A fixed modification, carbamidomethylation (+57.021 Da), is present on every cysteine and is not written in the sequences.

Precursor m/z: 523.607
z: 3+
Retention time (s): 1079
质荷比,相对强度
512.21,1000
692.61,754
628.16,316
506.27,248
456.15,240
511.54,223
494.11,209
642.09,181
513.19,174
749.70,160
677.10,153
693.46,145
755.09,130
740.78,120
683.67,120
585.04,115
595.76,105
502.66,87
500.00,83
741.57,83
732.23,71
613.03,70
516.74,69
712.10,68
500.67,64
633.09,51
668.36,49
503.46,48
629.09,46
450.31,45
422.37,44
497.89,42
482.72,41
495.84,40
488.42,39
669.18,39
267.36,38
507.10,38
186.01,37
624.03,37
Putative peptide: ANTNFLNKDEKFK
Assignment confidence: secure, 99%
Modified residues: none
Chemical formula: C70H109N19O22
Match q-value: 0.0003
Protein match: Adenosine 5'-phosphosulfate reductase 1 (cysH, P94498)
Taxon: Bacillus subtilis
Measured neutral mass: 1567.799 Da
Order not shown by the fragments: L6-E10, K11-F12
Labelled peaks: 422.37: y3 | 511.54: y8²⁺ | 585.04: y9²⁺ | 642.09: y10²⁺ | 692.61: y11²⁺ | 749.70: y12²⁺ | 500.00: y12³⁺ | 186.01: b2 | 712.10: b12²⁺

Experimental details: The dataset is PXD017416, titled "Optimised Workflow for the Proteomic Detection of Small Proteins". Material from Bacillus subtilis subsp. subtilis str. 168 was analysed. The sample: strain: 168 trp+; material: cells (intracellular proteins); extract: Arg-C digest; method: LTQ Orbitrap Elite, CID. Fragment ions were generated by CID. MS2 resolution: low (0.5 m/z tolerance).